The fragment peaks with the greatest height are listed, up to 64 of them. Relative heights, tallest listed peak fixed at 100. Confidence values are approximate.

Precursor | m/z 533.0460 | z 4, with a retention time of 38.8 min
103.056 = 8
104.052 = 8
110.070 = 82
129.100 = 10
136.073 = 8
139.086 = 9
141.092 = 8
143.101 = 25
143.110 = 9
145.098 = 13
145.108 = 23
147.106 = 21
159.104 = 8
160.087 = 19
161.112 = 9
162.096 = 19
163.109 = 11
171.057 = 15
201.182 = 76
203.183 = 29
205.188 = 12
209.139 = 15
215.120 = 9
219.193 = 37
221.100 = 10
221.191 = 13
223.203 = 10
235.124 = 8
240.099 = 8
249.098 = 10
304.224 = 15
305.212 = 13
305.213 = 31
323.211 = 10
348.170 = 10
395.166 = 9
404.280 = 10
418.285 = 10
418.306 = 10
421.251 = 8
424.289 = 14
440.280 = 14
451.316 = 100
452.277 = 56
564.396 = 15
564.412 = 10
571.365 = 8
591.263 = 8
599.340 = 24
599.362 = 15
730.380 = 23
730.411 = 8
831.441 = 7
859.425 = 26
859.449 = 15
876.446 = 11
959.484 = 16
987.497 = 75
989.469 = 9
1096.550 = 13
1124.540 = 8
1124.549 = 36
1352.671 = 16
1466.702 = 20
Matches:
#1 [iTRAQ8plex]-FFMEQHVENVLK[iTRAQ8plex] (50%)
#2 [iTRAQ8plex]-FFMEQHVENVIK[iTRAQ8plex] (50%)
I/L variants: identical fragment masses.
Observed mass: 2128.155 Da
Labelled peaks (best match):
imm(M)	104.052
imm(H)	110.070
cleaved tag	305.212
int(EQH)	395.166
a1	424.289
y1	451.316
b1	452.277
y2	564.396
a2	571.365
b2	599.340
b3	730.380
b4	859.425
a5	959.484
b5	987.497
a6	1096.550
b6	1124.549
b8	1352.671
b9	1466.702

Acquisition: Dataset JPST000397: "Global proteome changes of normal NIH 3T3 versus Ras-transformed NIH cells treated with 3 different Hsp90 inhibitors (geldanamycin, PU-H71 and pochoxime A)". Sample origin: Mus musculus. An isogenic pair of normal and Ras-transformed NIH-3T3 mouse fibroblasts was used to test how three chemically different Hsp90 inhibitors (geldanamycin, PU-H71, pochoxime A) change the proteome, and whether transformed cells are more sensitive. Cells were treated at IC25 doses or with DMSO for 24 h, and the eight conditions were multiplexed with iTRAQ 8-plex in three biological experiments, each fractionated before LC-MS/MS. Sample conditions: material: cultured fibroblast cells; time: 24 h treatment; medium: DMEM with 10% fetal bovine serum; mixed in run: normal NIH-3T3 and Ras-transformed NIH-3T3 cells treated with vehicle (DMSO), geldanamycin, PU-H71 or pochoxime A. Proteolytic enzyme: trypsin. What were the spectra measured on? TripleTOF 5600.